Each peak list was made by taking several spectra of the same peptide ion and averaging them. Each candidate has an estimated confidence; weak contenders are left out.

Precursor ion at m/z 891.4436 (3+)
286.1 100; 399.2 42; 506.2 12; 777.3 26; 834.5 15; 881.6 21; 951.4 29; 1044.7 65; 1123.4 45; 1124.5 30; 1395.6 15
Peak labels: 286.1: b3; 1044.7: y22^2+; 1123.4: y13; 399.2: b4; 1124.5: y13 isotope; 951.4: y11; 777.3: y9; 506.2: y6
What it could be:
1. SVVLWSIQDHISALGDSSSSPGASGSK - very likely
PTMs: none
Calculated monoisotopic mass: 2671.3089 Da

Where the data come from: Source organism: Zea mays. For these spectra the fragmentation method was HCD. The fragment scans are low resolution (about ±0.5 m/z).